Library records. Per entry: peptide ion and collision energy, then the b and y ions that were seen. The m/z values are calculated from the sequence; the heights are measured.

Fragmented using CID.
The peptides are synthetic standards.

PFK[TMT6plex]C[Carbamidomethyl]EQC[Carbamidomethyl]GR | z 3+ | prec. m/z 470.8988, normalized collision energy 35
1. (175.119) 5 (y(1))
2. (232.140) 3 (y(2))
3. (245.128) 11 (b(2))
4. (301.697) 28 (b(3) 2+)
5. (381.712) 14 (b(4) 2+)
6. (392.171) 14 (y(3))
7. (405.155) 7 (y(6) 2+)
8. (446.233) 29 (b(5) 2+)
9. (510.263) 8 (b(6) 2+)
10. (520.230) 28 (y(4))
11. (583.784) 100 (y(7) 2+)
12. (590.278) 3 (b(7) 2+)
13. (602.386) 9 (b(3))
14. (649.272) 13 (y(5))
15. (657.318) 50 (y(8) 2+)
16. (809.303) 12 (y(6))

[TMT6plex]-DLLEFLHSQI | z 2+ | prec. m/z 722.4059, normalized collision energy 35
1. (345.197) 5 (b(1))
2. (347.193) 2 (y(3))
3. (458.281) 3 (b(2))
4. (484.251) 20 (y(4))
5. (549.313) 63 (b(7) 2+)
6. (550.311) 4 (y(9) 2+)
7. (571.365) 7 (b(3))
8. (592.829) 52 (b(8) 2+)
9. (597.336) 5 (y(5))
10. (656.859) 100 (b(9) 2+)
11. (700.408) 30 (b(4))
12. (744.404) 8 (y(6))
13. (847.476) 34 (b(5))
14. (873.446) 2 (y(7))
15. (960.560) 87 (b(6))
16. (986.531) 1 (y(8))
17. (1097.619) 15 (b(7))
18. (1099.615) 3 (y(9))
19. (1184.651) 6 (b(8))

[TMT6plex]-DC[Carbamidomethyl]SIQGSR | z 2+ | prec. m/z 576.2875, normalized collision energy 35
1. (175.119) 12 (y(1))
2. (262.151) 3 (y(2))
3. (319.172) 10 (y(3))
4. (345.197) 63 (b(1))
5. (404.193) 2 (y(7) 2+)
6. (447.231) 16 (y(4))
7. (505.228) 23 (b(2))
8. (560.315) 17 (y(5))
9. (592.260) 46 (b(3))
10. (647.347) 22 (y(6))
11. (705.344) 78 (b(4))
12. (807.378) 100 (y(7))
13. (833.402) 80 (b(5))
14. (890.424) 27 (b(6))
15. (977.456) 34 (b(7))

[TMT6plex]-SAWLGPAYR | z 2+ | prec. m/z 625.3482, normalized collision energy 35
1. (175.119) 2 (y(1))
2. (317.202) 35 (b(1))
3. (338.182) 7 (y(2))
4. (388.239) 48 (b(2))
5. (409.219) 1 (y(3))
6. (431.732) 3 (y(7) 2+)
7. (506.272) 22 (y(4))
8. (563.294) 71 (y(5))
9. (574.319) 92 (b(3))
10. (676.378) 49 (y(6))
11. (687.403) 92 (b(4))
12. (744.424) 100 (b(5))
13. (841.477) 4 (b(6))
14. (862.457) 58 (y(7))
15. (912.514) 68 (b(7))
16. (933.494) 46 (y(8))
17. (1075.577) 38 (b(8))

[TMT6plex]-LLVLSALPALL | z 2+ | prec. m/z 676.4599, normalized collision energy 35
1. (245.186) 6 (y(2))
2. (413.276) 60 (y(4))
3. (526.360) 15 (y(5))
4. (555.407) 13 (b(3))
5. (597.397) 6 (y(6))
6. (826.560) 9 (b(6))
7. (939.644) 100 (b(7))
8. (1107.734) 9 (b(9))

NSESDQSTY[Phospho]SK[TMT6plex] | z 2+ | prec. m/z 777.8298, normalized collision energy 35
1. (331.125) 13 (b(3))
2. (376.276) 24 (y(1))
3. (418.157) 7 (b(4))
4. (447.712) 3 (y(5) 2+)
5. (463.308) 71 (y(2))
6. (511.741) 4 (y(6) 2+)
7. (533.184) 16 (b(5))
8. (569.255) 4 (y(7) 2+)
9. (612.771) 13 (y(8) 2+)
10. (661.242) 42 (b(6))
11. (677.292) 22 (y(9) 2+)
12. (706.337) 59 (y(3))
13. (720.808) 37 (y(10) 2+)
14. (748.274) 37 (b(7))
15. (807.385) 59 (y(4))
16. (849.322) 6 (b(8))
17. (894.417) 100 (y(5))
18. (1022.476) 5 (y(6))
19. (1092.352) 12 (b(9))
20. (1137.503) 19 (y(7))
21. (1179.384) 8 (b(10))
22. (1224.535) 31 (y(8))

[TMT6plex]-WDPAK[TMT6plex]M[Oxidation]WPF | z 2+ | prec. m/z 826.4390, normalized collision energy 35
1. (263.139) 3 (y(2))
2. (416.250) 8 (b(1))
3. (449.218) 1 (y(3))
4. (528.816) 11 (b(5) 2+)
5. (531.276) 100 (b(2))
6. (602.333) 15 (b(6) 2+)
7. (695.373) 55 (b(7) 2+)
8. (699.366) 2 (b(4))
9. (743.899) 4 (b(8) 2+)
10. (953.512) 2 (y(5))
11. (1056.624) 4 (b(5))
12. (1121.602) 62 (y(7))
13. (1203.660) 3 (b(6))
14. (1236.628) 5 (y(8))
15. (1389.739) 2 (b(7))

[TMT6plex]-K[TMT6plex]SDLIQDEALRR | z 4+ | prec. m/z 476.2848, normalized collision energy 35
1. (175.119) 5 (y(1))
2. (258.174) 16 (y(4) 2+)
3. (294.218) 1 (b(1) 2+)
4. (322.696) 68 (y(5) 2+)
5. (380.209) 1 (y(6) 2+)
6. (395.247) 26 (b(3) 2+)
7. (444.304) 3 (y(3))
8. (451.789) 15 (b(4) 2+)
9. (500.780) 1 (y(8) 2+)
10. (508.331) 19 (b(5) 2+)
11. (515.341) 2 (y(4))
12. (557.322) 18 (y(9) 2+)
13. (572.361) 7 (b(6) 2+)
14. (576.673) 25 (b(11) 3+)
15. (587.428) 1 (b(1))
16. (614.836) 2 (y(10) 2+)
17. (629.874) 100 (b(7) 2+)
18. (658.352) 3 (y(11) 2+)
19. (694.395) 9 (b(8) 2+)
20. (729.914) 4 (b(9) 2+)
21. (786.456) 1 (b(10) 2+)

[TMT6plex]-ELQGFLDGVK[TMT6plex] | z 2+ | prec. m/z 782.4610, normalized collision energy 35
1. (359.213) 14 (b(1))
2. (376.276) 21 (y(1))
3. (472.297) 11 (b(2))
4. (475.344) 3 (y(2))
5. (532.366) 100 (y(3))
6. (600.355) 18 (b(3))
7. (647.393) 11 (y(4))
8. (657.377) 9 (b(4))
9. (760.477) 11 (y(5))
10. (804.445) 12 (b(5))
11. (907.545) 5 (y(6))
12. (917.529) 9 (b(6))
13. (964.567) 20 (y(7))
14. (1032.556) 88 (b(7))
15. (1089.578) 4 (b(8))
16. (1092.625) 6 (y(8))
17. (1188.646) 12 (b(9))
18. (1205.709) 11 (y(9))

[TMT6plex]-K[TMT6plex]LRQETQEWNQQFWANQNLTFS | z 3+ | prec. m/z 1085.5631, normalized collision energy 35
1. (428.810) 1 (b(3) 2+)
2. (492.840) 3 (b(4) 2+)
3. (557.361) 4 (b(5) 2+)
4. (581.293) 1 (y(5))
5. (587.428) 4 (b(1))
6. (607.885) 3 (b(6) 2+)
7. (671.914) 10 (b(7) 2+)
8. (700.512) 4 (b(2))
9. (709.352) 3 (y(6))
10. (736.435) 20 (b(8) 2+)
11. (823.394) 3 (y(7))
12. (829.475) 19 (b(9) 2+)
13. (856.613) 3 (b(3))
14. (886.496) 24 (b(10) 2+)
15. (894.432) 6 (y(8))
16. (950.526) 57 (b(11) 2+)
17. (984.672) 9 (b(4))
18. (1014.555) 61 (b(12) 2+)
19. (1088.089) 28 (b(13) 2+)
20. (1113.714) 3 (b(5))
21. (1181.129) 100 (b(14) 2+)
22. (1214.762) 1 (b(6))
23. (1216.647) 85 (b(15) 2+)
24. (1227.579) 5 (y(10))
25. (1273.669) 42 (b(16) 2+)
26. (1337.698) 42 (b(17) 2+)
27. (1342.821) 1 (b(7))
28. (1355.638) 3 (y(11))
29. (1394.720) 29 (b(18) 2+)
30. (1451.262) 38 (b(19) 2+)
31. (1471.863) 4 (b(8))
32. (1483.696) 1 (y(12))
33. (1501.786) 13 (b(20) 2+)
34. (1597.739) 1 (y(13))